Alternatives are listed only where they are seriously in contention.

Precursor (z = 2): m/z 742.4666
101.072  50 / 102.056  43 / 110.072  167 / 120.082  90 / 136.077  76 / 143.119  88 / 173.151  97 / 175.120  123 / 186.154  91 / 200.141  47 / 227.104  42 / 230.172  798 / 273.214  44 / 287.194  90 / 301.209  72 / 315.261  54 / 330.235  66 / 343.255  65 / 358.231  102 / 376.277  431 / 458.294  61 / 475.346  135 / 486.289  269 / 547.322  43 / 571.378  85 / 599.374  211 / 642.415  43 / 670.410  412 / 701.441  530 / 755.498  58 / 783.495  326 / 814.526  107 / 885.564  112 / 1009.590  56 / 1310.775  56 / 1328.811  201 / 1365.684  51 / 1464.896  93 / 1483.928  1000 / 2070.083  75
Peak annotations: 376.277 -> y1 +K[+229.1629], 475.346 -> y2 +V, 701.441 -> y4 +PE, 814.526 -> y5 +L, 885.564 -> y6 +A, 287.194 -> b1 +[+229.1629]-G, 358.231 -> b2 +A, 486.289 -> b3 +Q, 599.374 -> b4 +I, 670.410 -> b5 +A, 783.495 -> b6 +L, 1009.590 -> b8 +PE, 330.235 -> a2, 458.294 -> a3, 571.378 -> a4, 642.415 -> a5, 755.498 -> a6, 1483.928 -> precursor, 227.104 -> internal-PE, 101.072 -> immonium Q, 102.056 -> immonium E, 230.172 -> tag ion
Assignment: [+229.1629]-GAQIALPEVK[+229.1629]
Posterior probability: 99%
PTMs: a TMT 6/10/11-plex tag on the N-terminus and a TMT 6/10/11-plex tag on K10; Formula: C62[13C]8H120N14[15N]2O18; Calculated mass: 1482.9176 Da; Intensity explained: 77%; Bond coverage: 8 of 9; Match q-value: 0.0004; From protein: 3-hydroxyacyl-CoA dehydrogenase (H16_A1526, Q0KBG3); Location: 118-127; Species: Cupriavidus necator

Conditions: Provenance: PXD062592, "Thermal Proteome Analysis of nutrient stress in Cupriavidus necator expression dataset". Source species: Cupriavidus necator H16. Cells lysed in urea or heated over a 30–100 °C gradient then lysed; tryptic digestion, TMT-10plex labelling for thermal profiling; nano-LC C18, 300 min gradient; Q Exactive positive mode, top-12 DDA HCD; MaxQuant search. Experimental condition: strain: H16; material: cells. Cleavage enzyme: trypsin. For these measurements the instrument was Q Exactive. Processing: isotope clusters collapsed and converted to charge 1; other peaks left as measured.